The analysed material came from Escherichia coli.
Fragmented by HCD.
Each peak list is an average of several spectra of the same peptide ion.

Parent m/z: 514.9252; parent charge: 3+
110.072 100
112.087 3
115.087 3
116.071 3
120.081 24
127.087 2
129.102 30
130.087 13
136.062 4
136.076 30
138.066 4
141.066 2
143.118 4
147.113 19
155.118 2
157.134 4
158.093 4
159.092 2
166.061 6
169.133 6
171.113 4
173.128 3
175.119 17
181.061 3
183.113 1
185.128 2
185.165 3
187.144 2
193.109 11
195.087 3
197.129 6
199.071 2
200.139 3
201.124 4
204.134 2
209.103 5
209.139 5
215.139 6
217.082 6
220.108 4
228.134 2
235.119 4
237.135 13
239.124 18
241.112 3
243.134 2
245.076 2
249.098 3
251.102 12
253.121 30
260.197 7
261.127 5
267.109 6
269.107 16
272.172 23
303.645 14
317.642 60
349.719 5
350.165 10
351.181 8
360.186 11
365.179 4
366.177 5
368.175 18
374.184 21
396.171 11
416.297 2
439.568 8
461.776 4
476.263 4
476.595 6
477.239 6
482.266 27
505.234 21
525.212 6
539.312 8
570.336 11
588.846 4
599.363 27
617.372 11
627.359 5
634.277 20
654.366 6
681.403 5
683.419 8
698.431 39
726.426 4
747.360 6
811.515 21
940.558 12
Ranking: {"HMVHELVS[+79.9663]NLRK": 0.99}
Modifications: phosphorylation on S8
Chemical formula: C63H108N21O20PS
Theoretical neutral mass: 1541.7538 Da
Matched intensity: 61%
Bond coverage: 7 of 11
From protein: Triosephosphate isomerase (tpiA, P0A858)
Residues: 17-28
Fragment annotation:
mz,ion
110.07,immonium H
112.09,immonium R-NH3
129.10,y(1)-H2O
130.09,y(1)-NH3
147.11,y(1)
200.14,y(3)-NH3^2
209.14,internal-VH-CO
215.14,internal-EL-CO
228.13,internal-NL
237.14,internal-VH
241.11,a(2)
243.13,internal-EL
249.10,internal-HE-H2O
253.12,b(4)^2
267.11,internal-HE
269.11,b(2)
317.64,b(5)^2
349.72,y(6)-H3PO4^2
350.17,b(3)-H2O
365.18,b(6)-H2O^2
366.18,internal-VHE
368.18,b(3)
374.18,b(6)^2
416.30,y(3)
477.24,a(4)
482.27,precursor-H3PO4^3
505.23,b(4)
539.31,y(9)-H3PO4^2
588.85,y(10)-H3PO4^2
599.36,y(5)-H3PO4
634.28,b(5)
654.37,y(11)-H3PO4^2
698.43,y(6)-H3PO4
747.36,b(6)
811.52,y(7)-H3PO4
940.56,y(8)-H3PO4